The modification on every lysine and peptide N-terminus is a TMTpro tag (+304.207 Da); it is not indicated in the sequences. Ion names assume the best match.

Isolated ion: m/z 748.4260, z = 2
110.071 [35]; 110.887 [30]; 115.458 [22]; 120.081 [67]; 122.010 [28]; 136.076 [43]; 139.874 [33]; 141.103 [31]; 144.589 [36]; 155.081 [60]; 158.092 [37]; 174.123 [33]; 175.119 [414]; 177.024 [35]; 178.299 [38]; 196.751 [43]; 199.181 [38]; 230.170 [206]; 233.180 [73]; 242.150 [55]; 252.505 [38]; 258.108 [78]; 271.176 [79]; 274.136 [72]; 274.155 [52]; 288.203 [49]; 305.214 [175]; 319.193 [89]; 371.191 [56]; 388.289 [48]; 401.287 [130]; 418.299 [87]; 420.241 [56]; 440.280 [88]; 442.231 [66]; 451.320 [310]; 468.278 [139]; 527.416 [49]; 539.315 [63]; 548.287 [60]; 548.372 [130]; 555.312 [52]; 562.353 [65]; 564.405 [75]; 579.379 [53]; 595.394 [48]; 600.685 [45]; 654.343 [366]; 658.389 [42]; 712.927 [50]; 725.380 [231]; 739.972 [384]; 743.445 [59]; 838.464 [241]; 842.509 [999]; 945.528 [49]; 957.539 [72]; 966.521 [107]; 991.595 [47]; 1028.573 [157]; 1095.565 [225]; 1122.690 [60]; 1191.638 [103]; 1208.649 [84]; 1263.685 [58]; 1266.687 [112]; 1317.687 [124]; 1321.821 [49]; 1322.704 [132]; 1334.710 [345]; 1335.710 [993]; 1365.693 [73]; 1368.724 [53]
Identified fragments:
175.119  y1
288.203  y2
401.287  y3
658.389  y5
842.509  y7
957.539  y8
1028.573  y9
468.278  b1
539.315  b2
654.343  b3
725.380  b4
838.464  b5
966.521  b6
1095.565  b7
1208.649  b8
158.092  y1-NH3
271.176  y2-NH3
440.280  a1
242.150  internal LQ
258.108  internal QE
371.191  internal LQE
442.231  internal ALQE
136.076  immonium Y
305.214  cleaved tag
Likeliest peptide: YADALQEIIR, 99%
Mods: only the fixed ones; Monoisotopic mass: 1494.8367 Da; Error: +0.5 ppm; Bonds covered: 9 of 9; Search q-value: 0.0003; Protein: Sulfide:quinone oxidoreductase, mitochondrial (Sqor, Q9R112); Position in protein: 242-251; Organism: Mus musculus; Residues the ladder does not order: none

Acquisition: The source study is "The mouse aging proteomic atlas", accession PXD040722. The sample originates from Mus musculus. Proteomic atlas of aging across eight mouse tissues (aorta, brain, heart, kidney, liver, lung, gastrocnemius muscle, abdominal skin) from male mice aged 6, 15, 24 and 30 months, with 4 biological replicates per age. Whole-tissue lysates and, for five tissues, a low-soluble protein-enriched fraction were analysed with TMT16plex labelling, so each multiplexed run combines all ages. The sample: strain: C57BL/6J; genotype: wild type; mixed in run: ages 6, 15, 24 and 30 months. The proteins underwent trypsin digestion. These spectra were measured on Orbitrap Fusion Lumos.